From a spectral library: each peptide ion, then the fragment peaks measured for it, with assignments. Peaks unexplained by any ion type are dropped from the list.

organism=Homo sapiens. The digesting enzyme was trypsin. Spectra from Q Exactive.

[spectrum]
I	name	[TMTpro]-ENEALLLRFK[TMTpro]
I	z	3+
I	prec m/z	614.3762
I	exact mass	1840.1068
451.319: 100 <y(1)>
598.389: 64 <y(2)>
677.342: 46 <b(3)>
748.379: 67 <b(4)>
861.462: 89 <b(5)>
Confidence: 99%

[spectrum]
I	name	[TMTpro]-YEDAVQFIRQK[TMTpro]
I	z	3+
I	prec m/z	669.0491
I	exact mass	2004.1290
305.213: 45 <whole tag>
451.318: 66 <y(1)>
468.276: 12 <b(1)>
579.377: 14 <y(2)>
597.318: 15 <b(2)>
647.401: 24 <y(8)++>
712.345: 100 <b(3)>
718.450: 20 <y(3)-NH3>
783.379: 51 <b(4)>
882.447: 29 <b(5)>
1010.509: 36 <b(6)>
Confidence: 99%